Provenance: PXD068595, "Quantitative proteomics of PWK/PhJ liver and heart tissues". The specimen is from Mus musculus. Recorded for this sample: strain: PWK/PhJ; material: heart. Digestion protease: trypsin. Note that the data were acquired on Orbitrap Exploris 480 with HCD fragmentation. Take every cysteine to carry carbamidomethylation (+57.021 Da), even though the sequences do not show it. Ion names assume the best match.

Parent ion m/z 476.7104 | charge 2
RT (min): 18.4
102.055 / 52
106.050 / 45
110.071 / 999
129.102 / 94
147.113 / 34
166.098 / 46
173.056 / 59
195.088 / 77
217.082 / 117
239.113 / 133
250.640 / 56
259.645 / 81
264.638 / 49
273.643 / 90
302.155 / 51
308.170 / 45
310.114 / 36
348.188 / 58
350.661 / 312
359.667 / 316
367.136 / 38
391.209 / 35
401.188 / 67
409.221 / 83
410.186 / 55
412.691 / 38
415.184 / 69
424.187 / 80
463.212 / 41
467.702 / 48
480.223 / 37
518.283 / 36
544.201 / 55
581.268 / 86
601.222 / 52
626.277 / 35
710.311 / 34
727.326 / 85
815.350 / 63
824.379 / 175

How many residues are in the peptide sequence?
Number of residues: 9.

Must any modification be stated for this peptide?
No.

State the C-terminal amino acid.
Serine [S].

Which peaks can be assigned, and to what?
106.050 is y1 | 544.201 is y5 | 601.222 is y6 | 815.350 is y8 | 239.113 is b2 | 409.221 is b4 | 273.643 is b5++ | 302.155 is b6++ | 359.667 is b7++ | 424.187 is b8++ | 217.082 is y2-H2O | 391.209 is b4-H2O | 264.638 is b5-H2O++ | 350.661 is b7-H2O++ | 415.184 is b8-H2O++ | 467.702 is precursor-H2O++ | 173.056 is int(GD) | 195.088 is int(GH) | 308.170 is int(LGH) | 310.114 is int(HGD) | 367.136 is int(GHGD) | 102.055 is E immonium | 110.071 is H immonium

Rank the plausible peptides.
HTLGHGDES 99%

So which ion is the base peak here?
The ion observed at m/z 110.071 is H immonium. It represents the immonium ion of histidine.

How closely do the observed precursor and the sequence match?
Calculated m/z: 476.7096; error: +1.7 ppm.

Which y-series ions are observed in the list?
y1, y5, y6 and y8.

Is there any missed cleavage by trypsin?
None.